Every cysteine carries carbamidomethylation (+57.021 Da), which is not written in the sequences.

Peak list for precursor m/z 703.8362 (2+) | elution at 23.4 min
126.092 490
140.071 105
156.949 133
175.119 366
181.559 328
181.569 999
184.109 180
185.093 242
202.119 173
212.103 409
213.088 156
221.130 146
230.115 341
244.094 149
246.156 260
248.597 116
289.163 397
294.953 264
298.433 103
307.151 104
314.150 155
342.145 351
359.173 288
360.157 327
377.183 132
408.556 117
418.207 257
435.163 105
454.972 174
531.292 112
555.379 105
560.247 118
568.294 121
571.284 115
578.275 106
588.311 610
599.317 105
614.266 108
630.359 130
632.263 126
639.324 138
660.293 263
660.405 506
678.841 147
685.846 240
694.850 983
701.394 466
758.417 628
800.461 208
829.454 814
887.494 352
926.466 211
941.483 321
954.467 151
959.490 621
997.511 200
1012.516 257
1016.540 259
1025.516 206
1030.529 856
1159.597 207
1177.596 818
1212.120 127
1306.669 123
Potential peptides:
#1 NEM(+15.99)ESVAVK(+42.01)DAR - fairly confident
PTMs: oxidation on M3 and acetylation on K9
Formula: C56H95N17O23S
Calculated mass: 1405.6507 Da
Explained intensity: 15%
Species: Saccharomyces cerevisiae
Neutral mass: 1405.658 Da
Residues the ladder does not order: N1-E2, K9-D10
Annotated peaks: Imm-K(ac)-NH3 at 126.092; y6 at 701.394; y1 at 175.119; y8 at 887.494; y2 at 246.156; y9 at 1016.540; y7 at 800.461; b2 at 244.094; y5 at 630.359; y4 at 531.292

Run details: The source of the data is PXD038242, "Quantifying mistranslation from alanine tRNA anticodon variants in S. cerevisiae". Species of origin: Saccharomyces cerevisiae. Sample details: material: cells; medium: medium lacking leucine and uracil. Enzyme: trypsin. Data were collected with HCD fragmentation on Orbitrap Eclipse.